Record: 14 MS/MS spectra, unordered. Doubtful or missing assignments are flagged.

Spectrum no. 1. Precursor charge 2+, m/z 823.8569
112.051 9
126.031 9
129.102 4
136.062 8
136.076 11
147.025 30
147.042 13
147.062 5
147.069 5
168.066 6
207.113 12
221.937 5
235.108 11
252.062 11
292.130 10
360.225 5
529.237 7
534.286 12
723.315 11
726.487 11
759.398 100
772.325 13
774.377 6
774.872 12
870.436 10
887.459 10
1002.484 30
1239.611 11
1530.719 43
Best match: YAGSS[Phospho]VDQPQSSNVK
How sure: uncertain
Could also be: YAGS[Phospho]SVDQPQSSNVK (uncertain)
Annotated peaks (first sequence):
112.051 9 ?
126.031 9 ?
129.102 4 y1-H2O
136.062 8 ?
136.076 11 imm. Y
147.025 30 ?
147.042 13 ?
147.062 5 ?
147.069 5 ?
168.066 6 ?
207.113 12 a2
221.937 5 ?
235.108 11 b2
252.062 11 ?
292.130 10 b3
360.225 5 y3
529.237 7 ?
534.286 12 y5
723.315 11 ?
726.487 11 ?
759.398 100 y7
772.325 13 ?
774.377 6 ?
774.872 12 prec-H3PO4^2
870.436 10 y8-NH3
887.459 10 y8
1002.484 30 y9
1239.611 11 ?
1530.719 43 ?

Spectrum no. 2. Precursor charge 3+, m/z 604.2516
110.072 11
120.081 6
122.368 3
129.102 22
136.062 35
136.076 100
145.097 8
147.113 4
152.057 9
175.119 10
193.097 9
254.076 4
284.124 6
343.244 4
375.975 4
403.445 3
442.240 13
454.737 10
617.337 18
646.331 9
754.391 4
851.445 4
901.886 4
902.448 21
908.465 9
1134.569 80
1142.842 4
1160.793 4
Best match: SGYS[Phospho]SDPEGPHGGTLNR
How sure: uncertain
Could also be: S[Phospho]GYSSDPEGPHGGTLNR (outside chance); SGYSS[Phospho]DPEGPHGGTLNR (outside chance); SGY[Phospho]SSDPEGPHGGTLNR (outside chance)
Annotated peaks (first sequence):
110.072 11 imm. H
120.081 6 ?
122.368 3 ?
129.102 22 ?
136.062 35 ?
136.076 100 imm. Y
145.097 8 ?
147.113 4 ?
152.057 9 ?
175.119 10 y1
193.097 9 ?
254.076 4 ?
284.124 6 int. PEG
343.244 4 ?
375.975 4 ?
403.445 3 ?
442.240 13 ?
454.737 10 y9^2
617.337 18 y6
646.331 9 ?
754.391 4 y7
851.445 4 y8
901.886 4 ?
902.448 21 ?
908.465 9 y9
1134.569 80 y11
1142.842 4 ?
1160.793 4 ?

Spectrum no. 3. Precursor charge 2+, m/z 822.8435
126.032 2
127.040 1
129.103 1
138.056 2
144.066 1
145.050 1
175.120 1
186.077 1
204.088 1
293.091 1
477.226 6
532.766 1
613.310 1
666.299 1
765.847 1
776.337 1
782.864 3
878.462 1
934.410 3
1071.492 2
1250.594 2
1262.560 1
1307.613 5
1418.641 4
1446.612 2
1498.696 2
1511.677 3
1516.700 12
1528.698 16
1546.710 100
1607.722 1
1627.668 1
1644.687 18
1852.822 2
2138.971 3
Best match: KSS[Phospho]RGDSAPSDGGGMR
How sure: favoured
Could also be: KS[Phospho]SRGDSAPSDGGGMR (outside chance)
Annotated peaks (first sequence):
126.032 2 ?
127.040 1 ?
129.103 1 ?
138.056 2 ?
144.066 1 ?
145.050 1 ?
175.120 1 y1
186.077 1 ?
204.088 1 ?
293.091 1 ?
477.226 6 y5
532.766 1 ?
613.310 1 b6-H3PO4
666.299 1 y14-H3PO4^2
765.847 1 ?
776.337 1 y8
782.864 3 ?
878.462 1 ?
934.410 3 y10
1071.492 2 ?
1250.594 2 ?
1262.560 1 y13
1307.613 5 ?
1418.641 4 ?
1446.612 2 ?
1498.696 2 ?
1511.677 3 ?
1516.700 12 ?
1528.698 16 ?
1546.710 100 ?
1607.722 1 ?
1627.668 1 ?
1644.687 18 prec
1852.822 2 ?
2138.971 3 ?

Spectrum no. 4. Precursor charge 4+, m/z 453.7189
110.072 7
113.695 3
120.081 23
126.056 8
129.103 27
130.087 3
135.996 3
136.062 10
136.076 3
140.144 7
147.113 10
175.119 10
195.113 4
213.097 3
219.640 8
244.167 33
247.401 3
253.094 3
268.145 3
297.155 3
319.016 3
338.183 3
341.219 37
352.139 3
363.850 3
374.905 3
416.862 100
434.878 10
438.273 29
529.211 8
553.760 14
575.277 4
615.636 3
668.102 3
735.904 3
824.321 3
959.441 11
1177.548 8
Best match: KKSMS[Phospho]YHDFAVPPPK
How sure: uncertain
Could also be: KKS[Phospho]MSYHDFAVPPPK (uncertain)
Annotated peaks (first sequence):
110.072 7 imm. H
113.695 3 ?
120.081 23 imm. F
126.056 8 ?
129.103 27 b2^2
130.087 3 y1-NH3
135.996 3 ?
136.062 10 ?
136.076 3 imm. Y
140.144 7 ?
147.113 10 y1
175.119 10 ?
195.113 4 int. PP
213.097 3 ?
219.640 8 y4^2
244.167 33 y2
247.401 3 ?
253.094 3 int. HD
268.145 3 ?
297.155 3 ?
319.016 3 ?
338.183 3 ?
341.219 37 y3
352.139 3 ?
363.850 3 ?
374.905 3 ?
416.862 100 ?
434.878 10 ?
438.273 29 y4
529.211 8 b8^2
553.760 14 b9-H3PO4^2
575.277 4 ?
615.636 3 ?
668.102 3 ?
735.904 3 ?
824.321 3 ?
959.441 11 b8-H3PO4
1177.548 8 b10-H3PO4

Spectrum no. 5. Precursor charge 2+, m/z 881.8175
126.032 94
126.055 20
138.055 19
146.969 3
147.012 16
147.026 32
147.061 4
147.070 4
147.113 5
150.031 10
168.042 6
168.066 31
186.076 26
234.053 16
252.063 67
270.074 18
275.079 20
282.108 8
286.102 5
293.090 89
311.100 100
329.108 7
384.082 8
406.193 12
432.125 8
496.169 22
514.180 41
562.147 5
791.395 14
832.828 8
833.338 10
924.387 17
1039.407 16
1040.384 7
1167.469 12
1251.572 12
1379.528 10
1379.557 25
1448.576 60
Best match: S[Phospho]ESPDQDGGTSSEGSDK
How sure: uncertain
Could also be: SES[Phospho]PDQDGGTSSEGSDK (uncertain)
Annotated peaks (first sequence):
126.032 94 ?
126.055 20 ?
138.055 19 ?
146.969 3 ?
147.012 16 ?
147.026 32 ?
147.061 4 ?
147.070 4 ?
147.113 5 y1
150.031 10 ?
168.042 6 ?
168.066 31 ?
186.076 26 ?
234.053 16 ?
252.063 67 ?
270.074 18 ?
275.079 20 ?
282.108 8 ?
286.102 5 b3-H3PO4
293.090 89 ?
311.100 100 ?
329.108 7 ?
384.082 8 b3
406.193 12 y4
432.125 8 ?
496.169 22 ?
514.180 41 ?
562.147 5 ?
791.395 14 ?
832.828 8 prec-H3PO4^2
833.338 10 ?
924.387 17 y10
1039.407 16 y11
1040.384 7 ?
1167.469 12 y12
1251.572 12 ?
1379.528 10 ?
1379.557 25 y14
1448.576 60 y15-H2O

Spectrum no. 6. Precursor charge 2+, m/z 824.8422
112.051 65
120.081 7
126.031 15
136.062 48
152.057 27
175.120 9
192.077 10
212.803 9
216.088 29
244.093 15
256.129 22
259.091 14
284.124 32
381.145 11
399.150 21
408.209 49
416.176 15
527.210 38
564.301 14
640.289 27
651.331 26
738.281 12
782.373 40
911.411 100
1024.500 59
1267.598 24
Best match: [Acetyl]-AS[Phospho]TDQLEMSGVSSSK
How sure: favoured
Could also be: [Acetyl]-AST[Phospho]DQLEMSGVSSSK (outside chance)
Annotated peaks (first sequence):
112.051 65 ?
120.081 7 ?
126.031 15 ?
136.062 48 ?
152.057 27 ?
175.120 9 ?
192.077 10 ?
212.803 9 ?
216.088 29 ?
244.093 15 int. DQ
256.129 22 ?
259.091 14 ?
284.124 32 b3-H3PO4
381.145 11 ?
399.150 21 b4-H3PO4
408.209 49 y4
416.176 15 ?
527.210 38 b5-H3PO4
564.301 14 y6
640.289 27 b6-H3PO4
651.331 26 y7
738.281 12 b6
782.373 40 y8
911.411 100 y9
1024.500 59 y10
1267.598 24 y12

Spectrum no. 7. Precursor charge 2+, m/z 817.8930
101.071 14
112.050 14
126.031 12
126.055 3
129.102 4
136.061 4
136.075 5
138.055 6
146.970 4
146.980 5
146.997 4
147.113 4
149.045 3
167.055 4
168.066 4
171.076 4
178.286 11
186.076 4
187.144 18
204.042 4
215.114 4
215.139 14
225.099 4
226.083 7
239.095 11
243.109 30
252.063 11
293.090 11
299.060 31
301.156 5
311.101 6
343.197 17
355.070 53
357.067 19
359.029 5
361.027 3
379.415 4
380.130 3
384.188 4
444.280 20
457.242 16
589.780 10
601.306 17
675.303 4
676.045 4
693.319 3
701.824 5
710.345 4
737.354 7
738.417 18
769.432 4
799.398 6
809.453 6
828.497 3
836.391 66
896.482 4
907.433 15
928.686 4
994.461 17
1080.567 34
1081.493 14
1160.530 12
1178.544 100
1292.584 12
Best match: TLQNPSSAPQS[Phospho]PSLK
How sure: secure
Annotated peaks:
101.071 14 imm. Q
112.050 14 ?
126.031 12 ?
126.055 3 ?
129.102 4 y1-H2O
136.061 4 ?
136.075 5 ?
138.055 6 ?
146.970 4 ?
146.980 5 ?
146.997 4 ?
147.113 4 y1
149.045 3 ?
167.055 4 ?
168.066 4 ?
171.076 4 ?
178.286 11 ?
186.076 4 ?
187.144 18 a2
204.042 4 ?
215.114 4 int. QN-CO
215.139 14 b2
225.099 4 ?
226.083 7 ?
239.095 11 ?
243.109 30 int. QN
252.063 11 ?
293.090 11 ?
299.060 31 ?
301.156 5 ?
311.101 6 ?
343.197 17 b3
355.070 53 ?
357.067 19 ?
359.029 5 ?
361.027 3 ?
379.415 4 ?
380.130 3 ?
384.188 4 int. SAPQ
444.280 20 y4
457.242 16 b4
589.780 10 y11^2
601.306 17 ?
675.303 4 ?
676.045 4 ?
693.319 3 ?
701.824 5 y13-H2O^2
710.345 4 b7-H2O
737.354 7 ?
738.417 18 y7-H3PO4
769.432 4 ?
799.398 6 b8
809.453 6 y8-H3PO4
828.497 3 ?
836.391 66 y7
896.482 4 y9-H3PO4
907.433 15 y8
928.686 4 ?
994.461 17 y9
1080.567 34 y11-H3PO4
1081.493 14 y10
1160.530 12 y11-H2O
1178.544 100 y11
1292.584 12 y12

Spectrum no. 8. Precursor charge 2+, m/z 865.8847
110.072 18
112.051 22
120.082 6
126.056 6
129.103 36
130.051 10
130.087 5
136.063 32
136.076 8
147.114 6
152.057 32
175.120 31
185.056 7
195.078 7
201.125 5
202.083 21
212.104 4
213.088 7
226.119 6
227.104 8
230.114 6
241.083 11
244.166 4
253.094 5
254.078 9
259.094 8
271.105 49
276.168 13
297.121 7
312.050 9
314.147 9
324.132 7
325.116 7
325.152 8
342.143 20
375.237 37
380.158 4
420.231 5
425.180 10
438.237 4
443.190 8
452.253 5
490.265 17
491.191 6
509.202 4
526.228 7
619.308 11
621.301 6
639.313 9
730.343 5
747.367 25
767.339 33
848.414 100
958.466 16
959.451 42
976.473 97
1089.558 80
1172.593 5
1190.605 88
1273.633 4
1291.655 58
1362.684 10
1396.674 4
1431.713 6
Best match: SNS[Phospho]ATTLQTQEDVTR
How sure: secure
Annotated peaks:
110.072 18 ?
112.051 22 ?
120.082 6 ?
126.056 6 ?
129.103 36 ?
130.051 10 ?
130.087 5 ?
136.063 32 ?
136.076 8 ?
147.114 6 ?
152.057 32 ?
175.120 31 y1
185.056 7 b2-NH3
195.078 7 ?
201.125 5 int. VT
202.083 21 b2
212.104 4 int. QT-H2O
213.088 7 ?
226.119 6 ?
227.104 8 ?
230.114 6 int. QT
241.083 11 ?
244.166 4 ?
253.094 5 ?
254.078 9 ?
259.094 8 ?
271.105 49 b3-H3PO4
276.168 13 y2
297.121 7 ?
312.050 9 ?
314.147 9 ?
324.132 7 ?
325.116 7 ?
325.152 8 ?
342.143 20 b4-H3PO4
375.237 37 y3
380.158 4 ?
420.231 5 ?
425.180 10 ?
438.237 4 ?
443.190 8 b5-H3PO4
452.253 5 ?
490.265 17 y4
491.191 6 ?
509.202 4 ?
526.228 7 ?
619.308 11 y5
621.301 6 ?
639.313 9 ?
730.343 5 y6-NH3
747.367 25 y6
767.339 33 ?
848.414 100 y7
958.466 16 y8-H2O
959.451 42 y8-NH3
976.473 97 y8
1089.558 80 y9
1172.593 5 y10-H2O
1190.605 88 y10
1273.633 4 y11-H2O
1291.655 58 y11
1362.684 10 y12
1396.674 4 ?
1431.713 6 y13-H3PO4

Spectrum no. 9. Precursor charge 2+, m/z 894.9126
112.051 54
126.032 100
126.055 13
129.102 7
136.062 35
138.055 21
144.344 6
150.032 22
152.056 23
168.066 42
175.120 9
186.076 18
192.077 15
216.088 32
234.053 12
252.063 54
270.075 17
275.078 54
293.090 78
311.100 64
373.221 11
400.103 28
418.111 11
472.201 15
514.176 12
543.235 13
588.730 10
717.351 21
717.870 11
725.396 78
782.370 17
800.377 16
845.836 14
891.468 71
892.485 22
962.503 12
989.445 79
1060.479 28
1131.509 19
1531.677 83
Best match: VGTPSSEAAPS[Phospho]PPGTPTR
How sure: probable
Annotated peaks:
112.051 54 ?
126.032 100 ?
126.055 13 ?
129.102 7 a2
136.062 35 ?
138.055 21 ?
144.344 6 ?
150.032 22 ?
152.056 23 ?
168.066 42 ?
175.120 9 y1
186.076 18 ?
192.077 15 ?
216.088 32 ?
234.053 12 ?
252.063 54 ?
270.075 17 ?
275.078 54 ?
293.090 78 ?
311.100 64 ?
373.221 11 y3
400.103 28 ?
418.111 11 ?
472.201 15 int. PSSEA
514.176 12 ?
543.235 13 ?
588.730 10 ?
717.351 21 y15-H3PO4^2
717.870 11 ?
725.396 78 y7
782.370 17 b9-H2O
800.377 16 b9
845.836 14 ?
891.468 71 y9-H3PO4
892.485 22 ?
962.503 12 y10-H3PO4
989.445 79 y9
1060.479 28 y10
1131.509 19 y11
1531.677 83 y15

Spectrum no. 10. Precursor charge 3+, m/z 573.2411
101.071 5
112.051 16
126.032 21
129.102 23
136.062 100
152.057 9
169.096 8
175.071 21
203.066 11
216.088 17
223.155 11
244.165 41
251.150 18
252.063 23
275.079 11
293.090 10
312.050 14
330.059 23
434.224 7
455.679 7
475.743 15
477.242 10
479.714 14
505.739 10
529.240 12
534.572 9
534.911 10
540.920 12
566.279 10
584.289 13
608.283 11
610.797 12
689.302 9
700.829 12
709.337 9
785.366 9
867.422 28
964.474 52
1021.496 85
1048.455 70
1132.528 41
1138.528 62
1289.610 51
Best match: DSQS[Phospho]AQGPPWNHGTR
How sure: probable
Could also be: DS[Phospho]QSAQGPPWNHGTR (outside chance)
Annotated peaks (first sequence):
101.071 5 imm. Q
112.051 16 ?
126.032 21 ?
129.102 23 ?
136.062 100 ?
152.057 9 ?
169.096 8 ?
175.071 21 a2
203.066 11 b2
216.088 17 ?
223.155 11 ?
244.165 41 ?
251.150 18 ?
252.063 23 ?
275.079 11 ?
293.090 10 ?
312.050 14 ?
330.059 23 ?
434.224 7 ?
455.679 7 ?
475.743 15 ?
477.242 10 ?
479.714 14 ?
505.739 10 ?
529.240 12 ?
534.572 9 ?
534.911 10 ?
540.920 12 ?
566.279 10 y5-H2O
584.289 13 y5
608.283 11 ?
610.797 12 y11^2
689.302 9 ?
700.829 12 ?
709.337 9 y13-H3PO4^2
785.366 9 ?
867.422 28 y7
964.474 52 y8
1021.496 85 y9
1048.455 70 ?
1132.528 41 y10-NH3
1138.528 62 ?
1289.610 51 y12-H3PO4

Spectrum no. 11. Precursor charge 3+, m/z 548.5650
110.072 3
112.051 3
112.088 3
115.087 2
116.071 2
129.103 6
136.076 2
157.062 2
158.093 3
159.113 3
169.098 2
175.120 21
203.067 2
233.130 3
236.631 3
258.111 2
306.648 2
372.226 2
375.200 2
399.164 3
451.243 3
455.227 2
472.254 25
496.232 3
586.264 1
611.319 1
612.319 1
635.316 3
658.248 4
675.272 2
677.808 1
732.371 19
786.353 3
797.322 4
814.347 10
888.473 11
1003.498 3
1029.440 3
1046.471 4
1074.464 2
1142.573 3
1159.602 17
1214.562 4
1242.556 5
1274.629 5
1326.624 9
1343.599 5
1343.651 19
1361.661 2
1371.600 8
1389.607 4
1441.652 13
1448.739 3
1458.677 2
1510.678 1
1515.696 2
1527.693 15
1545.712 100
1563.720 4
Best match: SDS[Phospho]DRDRPYPAER
How sure: favoured
Could also be: S[Phospho]DSDRDRPYPAER (outside chance)
Annotated peaks (first sequence):
110.072 3 ?
112.051 3 ?
112.088 3 imm. R-NH3
115.087 2 ?
116.071 2 ?
129.103 6 ?
136.076 2 imm. Y
157.062 2 ?
158.093 3 y1-NH3
159.113 3 ?
169.098 2 int. PA
175.120 21 y1
203.067 2 b2
233.130 3 ?
236.631 3 y4^2
258.111 2 ?
306.648 2 ?
372.226 2 ?
375.200 2 y3
399.164 3 ?
451.243 3 ?
455.227 2 y4-NH3
472.254 25 y4
496.232 3 ?
586.264 1 b10-H3PO4^2
611.319 1 ?
612.319 1 ?
635.316 3 y5
658.248 4 b6-H3PO4
675.272 2 ?
677.808 1 ?
732.371 19 y6
786.353 3 ?
797.322 4 ?
814.347 10 b7-H3PO4
888.473 11 y7
1003.498 3 y8
1029.440 3 ?
1046.471 4 ?
1074.464 2 b9-H3PO4
1142.573 3 y9-NH3
1159.602 17 y9
1214.562 4 ?
1242.556 5 b11-H3PO4
1274.629 5 y10
1326.624 9 ?
1343.599 5 ?
1343.651 19 y11-H3PO4
1361.661 2 ?
1371.600 8 b12-H3PO4
1389.607 4 ?
1441.652 13 ?
1448.739 3 ?
1458.677 2 y12-H3PO4
1510.678 1 ?
1515.696 2 ?
1527.693 15 ?
1545.712 100 ?
1563.720 4 ?

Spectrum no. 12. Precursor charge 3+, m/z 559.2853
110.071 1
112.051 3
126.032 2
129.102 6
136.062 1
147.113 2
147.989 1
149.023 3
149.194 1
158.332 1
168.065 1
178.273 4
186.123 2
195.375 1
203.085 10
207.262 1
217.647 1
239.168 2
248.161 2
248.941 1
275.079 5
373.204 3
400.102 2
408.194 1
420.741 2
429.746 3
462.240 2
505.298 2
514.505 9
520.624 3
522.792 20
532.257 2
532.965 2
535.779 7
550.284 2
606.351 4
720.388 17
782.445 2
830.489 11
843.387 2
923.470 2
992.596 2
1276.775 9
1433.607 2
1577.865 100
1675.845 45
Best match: RVS[Phospho]KEYINTSAVTK
How sure: probable
Annotated peaks:
110.071 1 ?
112.051 3 ?
126.032 2 ?
129.102 6 y1-H2O
136.062 1 ?
147.113 2 y1
147.989 1 ?
149.023 3 ?
149.194 1 ?
158.332 1 ?
168.065 1 ?
178.273 4 ?
186.123 2 ?
195.375 1 ?
203.085 10 b3-H2O^2
207.262 1 ?
217.647 1 ?
239.168 2 ?
248.161 2 y2
248.941 1 ?
275.079 5 ?
373.204 3 b6-H3PO4^2
400.102 2 ?
408.194 1 ?
420.741 2 ?
429.746 3 b7-H3PO4^2
462.240 2 ?
505.298 2 y5
514.505 9 ?
520.624 3 ?
522.792 20 ?
532.257 2 ?
532.965 2 ?
535.779 7 ?
550.284 2 ?
606.351 4 y6
720.388 17 y7
782.445 2 ?
830.489 11 ?
843.387 2 b6
923.470 2 ?
992.596 2 ?
1276.775 9 ?
1433.607 2 ?
1577.865 100 ?
1675.845 45 prec

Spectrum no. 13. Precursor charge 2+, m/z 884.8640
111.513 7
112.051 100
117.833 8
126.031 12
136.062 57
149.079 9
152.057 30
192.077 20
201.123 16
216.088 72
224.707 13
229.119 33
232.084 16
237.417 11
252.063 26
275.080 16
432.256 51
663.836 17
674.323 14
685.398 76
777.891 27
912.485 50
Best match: VESS[Phospho]EFGST[Phospho]PGVTVGR
How sure: outside chance
Could also be: VESS[Phospho]EFGS[Phospho]TPGVTVGR (outside chance); VES[Phospho]SEFGST[Phospho]PGVTVGR (outside chance); VES[Phospho]SEFGS[Phospho]TPGVTVGR (outside chance)
Annotated peaks (first sequence):
111.513 7 ?
112.051 100 ?
117.833 8 ?
126.031 12 ?
136.062 57 ?
149.079 9 ?
152.057 30 ?
192.077 20 ?
201.123 16 a2
216.088 72 ?
224.707 13 ?
229.119 33 b2
232.084 16 ?
237.417 11 ?
252.063 26 ?
275.080 16 ?
432.256 51 y4
663.836 17 ?
674.323 14 ?
685.398 76 y7
777.891 27 ?
912.485 50 y10-H3PO4

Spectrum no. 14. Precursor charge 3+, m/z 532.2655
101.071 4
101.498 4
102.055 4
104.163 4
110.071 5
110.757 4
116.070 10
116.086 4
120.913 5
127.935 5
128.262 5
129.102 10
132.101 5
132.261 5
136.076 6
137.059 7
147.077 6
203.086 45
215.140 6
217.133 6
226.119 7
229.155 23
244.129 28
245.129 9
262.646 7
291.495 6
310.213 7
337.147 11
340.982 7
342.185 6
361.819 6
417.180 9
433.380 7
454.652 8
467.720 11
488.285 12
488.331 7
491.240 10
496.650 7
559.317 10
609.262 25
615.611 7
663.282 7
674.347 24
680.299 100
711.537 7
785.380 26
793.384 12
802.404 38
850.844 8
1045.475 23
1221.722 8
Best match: HDIENAIQDALNNK
How sure: probable
Annotated peaks:
101.071 4 imm. Q
101.498 4 ?
102.055 4 imm. E
104.163 4 ?
110.071 5 imm. H
110.757 4 ?
116.070 10 ?
116.086 4 ?
120.913 5 ?
127.935 5 ?
128.262 5 ?
129.102 10 y1-H2O
132.101 5 ?
132.261 5 ?
136.076 6 ?
137.059 7 ?
147.077 6 ?
203.086 45 ?
215.140 6 ?
217.133 6 ?
226.119 7 ?
229.155 23 ?
244.129 28 y2-NH3
245.129 9 ?
262.646 7 ?
291.495 6 ?
310.213 7 ?
337.147 11 ?
340.982 7 ?
342.185 6 ?
361.819 6 ?
417.180 9 ?
433.380 7 ?
454.652 8 ?
467.720 11 ?
488.285 12 y4
488.331 7 ?
491.240 10 ?
496.650 7 ?
559.317 10 y5
609.262 25 b5
615.611 7 ?
663.282 7 ?
674.347 24 y6
680.299 100 b6
711.537 7 ?
785.380 26 y7-NH3
793.384 12 b7
802.404 38 y7
850.844 8 ?
1045.475 23 ?
1221.722 8 ?

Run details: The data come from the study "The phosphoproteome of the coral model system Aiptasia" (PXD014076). Sampled organism(s): Exaiptasia diaphana. Urea lysis, FASP trypsin/Lys-C digestion, high pH reversed-phase fractionation, TiO2 phosphopeptide enrichment, nanoLC on C18 with Q Exactive HF (DDA) or Orbitrap Fusion Lumos (DIA). Proteins were proteolysed with trypsin. Fragments with a clear isotope pattern were recalculated as singly charged ions.